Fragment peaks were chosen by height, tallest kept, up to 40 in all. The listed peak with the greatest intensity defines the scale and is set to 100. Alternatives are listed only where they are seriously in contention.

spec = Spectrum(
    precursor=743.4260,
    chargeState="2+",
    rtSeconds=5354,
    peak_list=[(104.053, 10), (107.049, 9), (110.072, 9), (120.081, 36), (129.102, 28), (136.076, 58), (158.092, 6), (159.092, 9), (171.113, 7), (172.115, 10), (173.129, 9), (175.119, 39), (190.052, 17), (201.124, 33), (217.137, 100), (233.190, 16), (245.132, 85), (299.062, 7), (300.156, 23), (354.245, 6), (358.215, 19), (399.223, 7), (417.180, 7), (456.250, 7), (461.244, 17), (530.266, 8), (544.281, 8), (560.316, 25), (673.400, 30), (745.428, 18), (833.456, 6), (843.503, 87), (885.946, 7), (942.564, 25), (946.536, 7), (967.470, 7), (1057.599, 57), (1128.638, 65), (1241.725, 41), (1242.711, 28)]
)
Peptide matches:
- MIIADVVAIVTGGAR (99%)
Mods: none; Calculated monoisotopic mass: 1484.8385 Da; Matched intensity: 70%; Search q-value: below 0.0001; Protein: 15-hydroxyprostaglandin dehydrogenase [NAD(+)] (DPMN_112901, A0A9D4KH61); Location: 1-15; Order taken from the database: M1-I2, V7-A8, T11-A14
Peaks accounted for:
| m/z | ion |
|---|---|
| 217.137 | a2 |
| 843.503 | y9 |
| 245.132 | b2 |
| 1128.638 | y12 |
| 1057.599 | y11 |
| 1241.725 | y13 |
| 175.119 | y1 |
| 201.124 | int(VT) |
| 673.400 | y7 |
| 942.564 | y10 |
| 560.316 | y6 |
| 300.156 | int(IAD) |
| 358.215 | b3 |
| 461.244 | y5 |
| 104.053 | imm(M) |
| 173.129 | int(VT-CO) |
| 544.281 | b5 |
| 399.223 | int(IADV) |
| 171.113 | int(VA) |
| 158.092 | y1-NH3 |

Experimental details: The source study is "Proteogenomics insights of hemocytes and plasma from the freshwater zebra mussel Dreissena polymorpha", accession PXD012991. This sample is of Dreissena polymorpha origin. Digestion of the proteins employed trypsin. Instrument | Q Exactive.